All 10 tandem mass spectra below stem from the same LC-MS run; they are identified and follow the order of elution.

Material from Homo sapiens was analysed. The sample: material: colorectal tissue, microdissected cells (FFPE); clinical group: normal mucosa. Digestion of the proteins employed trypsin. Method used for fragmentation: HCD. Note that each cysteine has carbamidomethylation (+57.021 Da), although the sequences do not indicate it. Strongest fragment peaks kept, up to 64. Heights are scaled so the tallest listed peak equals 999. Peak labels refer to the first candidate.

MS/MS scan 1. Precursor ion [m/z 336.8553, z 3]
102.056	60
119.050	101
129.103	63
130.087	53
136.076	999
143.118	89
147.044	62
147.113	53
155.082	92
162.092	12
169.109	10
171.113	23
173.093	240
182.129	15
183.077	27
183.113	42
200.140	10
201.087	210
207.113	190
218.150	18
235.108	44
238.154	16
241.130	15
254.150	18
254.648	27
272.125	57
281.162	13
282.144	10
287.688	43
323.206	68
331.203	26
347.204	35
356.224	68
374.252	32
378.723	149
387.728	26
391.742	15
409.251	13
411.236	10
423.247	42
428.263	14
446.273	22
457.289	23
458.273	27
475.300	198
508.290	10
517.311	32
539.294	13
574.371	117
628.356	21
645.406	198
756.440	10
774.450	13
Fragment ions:
147.113: y1 +K
218.150: y2 +A
374.252: y3 +R
475.300: y4 +T
238.154: y4 2+
574.371: y5 +V
287.688: y5 2+
645.406: y6 +A
323.206: y6 2+
774.450: y7 +E
387.728: y7 2+
423.247: y8 2+ +A
235.108: b2 +YA
129.103: y1-H2O
130.087: y1-NH3
200.140: y2-H2O
457.289: y4-H2O
458.273: y4-NH3
756.440: y7-H2O
378.723: y7-H2O 2+
207.113: a2
143.118: int. AV-CO
171.113: int. AV
173.093: int. AE-CO
183.077: int. AE-H2O
201.087: int. AE
272.125: int. AEA
428.263: int. AVTR
102.056: E immonium
136.076: Y immonium
Candidate peptides: {"YAEAVTRAK": "99%"}
Mods: none
Mass error: +4.0 ppm
Matched intensity: 82%
Protein match: Phosphoglycerate kinase 1 (PGK1, P00558)
Precursor neutral mass: 1007.544 Da
Order taken from the database: none

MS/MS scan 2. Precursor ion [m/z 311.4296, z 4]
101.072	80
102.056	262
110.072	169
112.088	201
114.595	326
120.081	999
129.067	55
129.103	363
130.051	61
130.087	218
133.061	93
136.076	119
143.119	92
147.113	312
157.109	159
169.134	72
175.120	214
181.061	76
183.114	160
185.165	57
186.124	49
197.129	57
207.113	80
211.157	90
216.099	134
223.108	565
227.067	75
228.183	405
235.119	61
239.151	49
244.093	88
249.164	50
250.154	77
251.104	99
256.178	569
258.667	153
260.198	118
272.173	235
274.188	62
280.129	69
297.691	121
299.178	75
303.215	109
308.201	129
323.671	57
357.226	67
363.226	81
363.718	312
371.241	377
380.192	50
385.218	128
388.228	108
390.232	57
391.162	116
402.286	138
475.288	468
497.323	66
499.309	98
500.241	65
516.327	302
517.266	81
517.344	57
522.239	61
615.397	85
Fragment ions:
147.113: y1 +K
303.215: y2 +R
402.286: y3 +V
516.327: y4 +N
258.667: y4 2+
615.397: y5 +V
308.201: y5 2+
256.178: b2 +RV
385.218: b3 +E
129.103: y1-H2O
130.087: y1-NH3
250.154: y4-NH3 2+
363.718: y6-NH3 2+
239.151: b2-NH3
228.183: a2
357.226: a3
101.072: Q immonium
102.056: E immonium
112.088: R-NH3 immonium
Candidate peptides: {"RVEDQVNVRK": "99%"}
Mods: none
Mass error: +4.2 ppm
Matched intensity: 38%
Protein match: Spectrin beta chain, erythrocytic (SPTB, P11277)
Precursor neutral mass: 1241.689 Da
Order taken from the database: R1-V2, D4-Q5

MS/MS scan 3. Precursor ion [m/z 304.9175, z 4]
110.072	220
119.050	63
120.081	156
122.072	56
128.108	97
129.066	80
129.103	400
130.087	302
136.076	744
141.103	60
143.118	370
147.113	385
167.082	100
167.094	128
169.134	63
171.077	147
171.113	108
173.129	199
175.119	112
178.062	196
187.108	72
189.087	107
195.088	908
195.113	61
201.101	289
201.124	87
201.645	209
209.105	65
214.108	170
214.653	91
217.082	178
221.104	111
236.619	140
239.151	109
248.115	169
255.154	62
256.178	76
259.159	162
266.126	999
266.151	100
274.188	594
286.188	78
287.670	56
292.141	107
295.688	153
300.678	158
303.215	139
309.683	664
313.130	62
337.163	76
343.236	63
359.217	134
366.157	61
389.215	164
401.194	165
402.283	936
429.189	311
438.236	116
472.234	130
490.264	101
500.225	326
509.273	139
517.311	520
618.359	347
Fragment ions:
147.113: y1 +K
303.215: y2 +R
402.283: y3 +V
201.645: y3 2+
517.311: y4 +D
259.159: y4 2+
618.359: y5 +T
309.683: y5 2+
359.217: y6 2+ +V
195.088: b2 +GH
266.126: b3 +A
429.189: b4 +Y
500.225: b5 +A
129.103: y1-H2O
130.087: y1-NH3
286.188: y2-NH3
300.678: y5-H2O 2+
248.115: b3-H2O
167.094: a2
401.194: a4
472.234: a5
143.118: int. AV-CO
171.113: int. AV
173.129: int. VT-CO
189.087: int. TD-CO
201.124: int. VT
209.105: int. HA
217.082: int. TD
256.178: int. VR
110.072: H immonium
136.076: Y immonium
Candidate peptides: {"GHAYAVTDVRK": "99%"}
Mods: none
Mass error: +4.0 ppm
Matched intensity: 71%
Protein match: Calpain-5 (CAPN5, O15484)
Precursor neutral mass: 1215.641 Da
Order taken from the database: G1-H2

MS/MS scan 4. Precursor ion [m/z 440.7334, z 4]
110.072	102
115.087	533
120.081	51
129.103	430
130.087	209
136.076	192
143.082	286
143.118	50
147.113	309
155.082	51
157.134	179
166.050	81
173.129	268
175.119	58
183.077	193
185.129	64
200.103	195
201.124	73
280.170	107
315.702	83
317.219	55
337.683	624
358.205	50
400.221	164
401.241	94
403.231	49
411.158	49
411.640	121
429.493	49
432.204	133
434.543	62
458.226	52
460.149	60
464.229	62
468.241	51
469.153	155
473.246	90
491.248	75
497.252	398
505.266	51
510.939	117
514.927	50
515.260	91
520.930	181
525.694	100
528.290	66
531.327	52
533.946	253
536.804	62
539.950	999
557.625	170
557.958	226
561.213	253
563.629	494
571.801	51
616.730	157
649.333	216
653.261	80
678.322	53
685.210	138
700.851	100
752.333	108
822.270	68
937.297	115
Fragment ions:
147.113: y1 +K
317.219: y3 +AV
401.241: y7 2+
536.804: y9 2+ +RD
358.205: y9 3+
473.246: y12 3+ +TED
510.939: y13 3+ +L
539.950: y14 3+ +S
563.629: y15 3+ +A
143.082: b2 +AA
129.103: y1-H2O
130.087: y1-NH3
528.290: y9-NH3 2+
700.851: y12-NH3 2+
115.087: a2
Candidate peptides: {"AASLTEDRDRGRDAVK": "99%"}
Mods: none
Mass error: +4.1 ppm
Matched intensity: 38%
Protein match: Eukaryotic translation initiation factor 4 gamma 1 (EIF4G1, Q04637)
Precursor neutral mass: 1758.904 Da
Order taken from the database: T5-D7, R8-D9, R10-D13, A14-V15

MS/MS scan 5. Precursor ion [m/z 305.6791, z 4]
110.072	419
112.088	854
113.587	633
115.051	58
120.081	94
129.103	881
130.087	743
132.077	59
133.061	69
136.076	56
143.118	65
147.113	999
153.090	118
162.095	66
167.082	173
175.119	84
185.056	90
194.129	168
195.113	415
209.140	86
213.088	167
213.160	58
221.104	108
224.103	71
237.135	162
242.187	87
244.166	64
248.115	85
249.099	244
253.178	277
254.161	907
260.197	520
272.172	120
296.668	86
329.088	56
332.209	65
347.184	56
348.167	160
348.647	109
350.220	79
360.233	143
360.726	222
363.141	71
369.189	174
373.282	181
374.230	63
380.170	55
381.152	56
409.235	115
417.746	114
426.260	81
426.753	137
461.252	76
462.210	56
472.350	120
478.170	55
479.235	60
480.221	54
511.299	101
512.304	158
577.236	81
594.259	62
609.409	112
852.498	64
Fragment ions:
147.113: y1 +K
260.197: y2 +L
373.282: y3 +I
472.350: y4 +V
609.409: y5 +H
426.260: y7 2+ +NQ
254.161: b2 +RP
369.189: b3 +D
129.103: y1-H2O
130.087: y1-NH3
242.187: y2-H2O
360.726: y6-NH3 2+
417.746: y7-NH3 2+
237.135: b2-NH3
594.259: b5-NH3
213.088: int. PD
213.160: int. VI
350.220: int. HVI
380.170: int. NQH
479.235: int. NQHV
110.072: H immonium
112.088: R-NH3 immonium
Candidate peptides: {"RPDNQHVILK": "99%"}
Mods: none
Mass error: +3.3 ppm
Matched intensity: 59%
Protein match: Mucin-2 (MUC2, Q02817)
Precursor neutral mass: 1218.687 Da
Order taken from the database: R1-P2, N4-Q5

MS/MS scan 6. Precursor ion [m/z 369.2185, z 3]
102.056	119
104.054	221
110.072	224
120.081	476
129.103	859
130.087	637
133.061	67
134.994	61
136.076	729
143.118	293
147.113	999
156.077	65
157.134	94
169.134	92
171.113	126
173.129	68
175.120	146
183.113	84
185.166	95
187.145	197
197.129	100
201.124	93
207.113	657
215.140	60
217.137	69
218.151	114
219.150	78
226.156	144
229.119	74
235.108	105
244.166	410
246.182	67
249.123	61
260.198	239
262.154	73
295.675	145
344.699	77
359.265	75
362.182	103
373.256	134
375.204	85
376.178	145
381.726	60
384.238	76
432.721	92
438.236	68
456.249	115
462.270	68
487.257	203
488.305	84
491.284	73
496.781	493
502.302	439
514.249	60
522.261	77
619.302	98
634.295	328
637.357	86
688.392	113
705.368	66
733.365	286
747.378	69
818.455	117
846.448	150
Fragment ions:
147.113: y1 +K
260.198: y2 +L
359.265: y3 +V
488.305: y4 +E
496.781: y8 2+
384.238: b3 +INR
747.378: b6 +AYE
846.448: b7 +V
129.103: y1-H2O
130.087: y1-NH3
818.455: a7
102.056: E immonium
136.076: Y immonium
Candidate peptides: {"INRAYEVLK": "99%"}
Mods: none
Mass error: +4.1 ppm
Matched intensity: 39%
Protein match: DnaJ homolog subfamily C member 10 (DNAJC10, Q8IXB1)
Precursor neutral mass: 1104.634 Da
Order taken from the database: N2-R3, A4-Y5

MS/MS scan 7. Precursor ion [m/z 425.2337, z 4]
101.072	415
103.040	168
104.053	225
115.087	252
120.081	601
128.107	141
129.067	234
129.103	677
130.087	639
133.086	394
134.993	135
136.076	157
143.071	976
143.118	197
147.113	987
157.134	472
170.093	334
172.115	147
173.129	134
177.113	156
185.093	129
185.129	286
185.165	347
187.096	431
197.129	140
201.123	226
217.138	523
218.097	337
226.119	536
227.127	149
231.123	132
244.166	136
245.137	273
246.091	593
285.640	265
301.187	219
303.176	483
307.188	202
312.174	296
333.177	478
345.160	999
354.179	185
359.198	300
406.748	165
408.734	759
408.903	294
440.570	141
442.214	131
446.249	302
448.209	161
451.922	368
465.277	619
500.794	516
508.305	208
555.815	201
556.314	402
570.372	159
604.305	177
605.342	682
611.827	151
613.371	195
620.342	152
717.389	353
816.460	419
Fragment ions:
147.113: y1 +K
333.177: y3 +GE
448.209: y4 +N(+0.98)
604.305: y5 +R
717.389: y6 +I
359.198: y6 2+
816.460: y7 +V
408.734: y7 2+
465.277: y8 2+ +L
500.794: y9 2+ +A
451.922: y12 3+ +PQQ
246.091: b2 +NM
345.160: b3 +V
442.214: b4 +P
129.103: y1-H2O
130.087: y1-NH3
555.815: y10-H2O 2+
556.314: y10-NH3 2+
620.342: y11-NH3 2+
218.097: a2
157.134: int. AL-CO
185.129: int. AL
197.129: int. VP
226.119: int. PQ
354.179: int. PQQ
101.072: Q immonium
104.053: M immonium
Candidate peptides: {"NMVPQQALVIRN(+0.98)GEK": "99%"}
Mods: deamidation on N12
Mass error: +7.4 ppm
Matched intensity: 53%
Protein match: Sodium/potassium-transporting ATPase subunit alpha-1 (ATP1A1, P05023)
Precursor neutral mass: 1696.906 Da
Order taken from the database: N1-M2, G13-E14

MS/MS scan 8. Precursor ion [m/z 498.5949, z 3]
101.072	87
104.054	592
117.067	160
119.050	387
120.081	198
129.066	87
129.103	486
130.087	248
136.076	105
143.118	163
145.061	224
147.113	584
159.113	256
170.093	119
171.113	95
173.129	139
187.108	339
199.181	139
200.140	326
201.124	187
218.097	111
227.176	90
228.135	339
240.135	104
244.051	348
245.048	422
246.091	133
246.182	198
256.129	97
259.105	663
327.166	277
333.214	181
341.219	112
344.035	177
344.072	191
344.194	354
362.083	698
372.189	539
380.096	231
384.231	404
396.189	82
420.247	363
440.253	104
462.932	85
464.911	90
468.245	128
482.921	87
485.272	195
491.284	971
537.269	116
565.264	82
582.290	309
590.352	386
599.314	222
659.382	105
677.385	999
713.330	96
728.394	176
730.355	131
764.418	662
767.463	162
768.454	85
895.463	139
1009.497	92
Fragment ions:
147.113: y1 +K
246.182: y2 +V
333.214: y3 +S
420.247: y4 +S
491.284: y5 +A
590.352: y6 +V
677.385: y7 +S
764.418: y8 +S
895.463: y9 +M
1009.497: y10 +N
145.061: b2 +SG
259.105: b3 +N
372.189: b4 +I
485.272: b5 +I
599.314: b6 +N
730.355: b7 +M
129.103: y1-H2O
130.087: y1-NH3
468.245: b5-NH3
582.290: b6-NH3
713.330: b7-NH3
117.067: a2
344.194: a4
143.118: int. VA-CO
159.113: int. SV-CO
171.113: int. VA
187.108: int. SV
199.181: int. II-CO
200.140: int. NI-CO
218.097: int. NM-CO
227.176: int. II
228.135: int. NI
246.091: int. NM
341.219: int. NII
104.054: M immonium
Candidate peptides: {"SGNIINMSSVASSVK": "99%"}
Mods: none
Mass error: +4.9 ppm
Matched intensity: 67%
Protein match: Dehydrogenase/reductase SDR family member 6 (BDH2, Q9BUT1)
Precursor neutral mass: 1492.763 Da
Order taken from the database: S1-G2

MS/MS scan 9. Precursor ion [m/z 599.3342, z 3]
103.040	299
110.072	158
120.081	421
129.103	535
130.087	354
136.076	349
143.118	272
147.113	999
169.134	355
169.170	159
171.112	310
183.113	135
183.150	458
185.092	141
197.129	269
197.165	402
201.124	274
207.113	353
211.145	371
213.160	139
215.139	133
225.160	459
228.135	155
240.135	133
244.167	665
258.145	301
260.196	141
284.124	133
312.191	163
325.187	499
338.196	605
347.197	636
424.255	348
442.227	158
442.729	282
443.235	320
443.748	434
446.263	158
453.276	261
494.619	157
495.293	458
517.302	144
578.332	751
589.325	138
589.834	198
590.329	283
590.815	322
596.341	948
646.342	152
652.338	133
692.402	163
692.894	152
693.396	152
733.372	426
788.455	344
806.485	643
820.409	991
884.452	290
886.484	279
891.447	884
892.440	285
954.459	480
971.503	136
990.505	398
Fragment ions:
147.113: y1 +K
347.197: y3 +AE
446.263: y4 +V
517.302: y5 +A
646.342: y6 +E
733.372: y7 +S
820.409: y8 +S
891.447: y9 +A
990.505: y10 +V
197.129: b2 +PV
325.187: b3 +Q
424.255: b4 +V
495.293: b5 +A
596.341: b6 +T
693.396: b7 +P
806.485: b8 +I
129.103: y1-H2O
130.087: y1-NH3
258.145: y2-H2O
578.332: b6-H2O
788.455: b8-H2O
169.134: a2
143.118: int. VA-CO
171.112: int. VA
183.150: int. PI-CO
211.145: int. PI
213.160: int. IV
228.135: int. VQ
312.191: int. TPI
Candidate peptides: {"PVQVATPIVASSEAVAEK": "99%"}
Mods: none
Mass error: +4.5 ppm
Matched intensity: 57%
Protein match: Rab11 family-interacting protein 5 (RAB11FIP5, Q9BXF6)
Precursor neutral mass: 1794.981 Da
Order taken from the database: P1-V2, A16-E17

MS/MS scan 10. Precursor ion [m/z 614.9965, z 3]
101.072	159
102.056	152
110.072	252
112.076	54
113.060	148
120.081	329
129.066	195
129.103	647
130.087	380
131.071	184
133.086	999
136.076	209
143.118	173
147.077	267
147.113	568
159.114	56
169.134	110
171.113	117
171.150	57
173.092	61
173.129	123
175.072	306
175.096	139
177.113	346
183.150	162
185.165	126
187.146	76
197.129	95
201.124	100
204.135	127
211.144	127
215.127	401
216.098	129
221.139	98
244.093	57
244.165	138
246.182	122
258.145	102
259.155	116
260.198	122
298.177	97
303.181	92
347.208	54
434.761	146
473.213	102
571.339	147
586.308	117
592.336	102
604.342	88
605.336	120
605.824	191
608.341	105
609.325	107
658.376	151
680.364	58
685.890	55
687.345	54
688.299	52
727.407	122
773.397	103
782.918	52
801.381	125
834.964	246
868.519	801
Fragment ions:
147.113: y1 +K
246.182: y2 +V
571.339: y5 +PVE
658.376: y6 +S
868.519: y8 +PL
434.761: y8 2+
727.407: y13 2+
834.964: y15 2+ +SQ
175.072: b2 +SS
129.103: y1-H2O
130.087: y1-NH3
782.918: y14-NH3 2+
244.093: b3-H2O
147.077: a2
609.325: prec-NH3 3+
298.177: int. PLS
473.213: int. STFH
101.072: Q immonium
102.056: E immonium
110.072: H immonium
120.081: F immonium
Candidate peptides: {"SSSQSTFHIPLSPVEVK": "90%"}
Mods: none
Mass error: +8.3 ppm
Matched intensity: 46%
Protein match: Rho guanine nucleotide exchange factor 11 (ARHGEF11, O15085)
Precursor neutral mass: 1841.968 Da
Order taken from the database: S3-Q4, S5-I9, P10-L11, P13-E15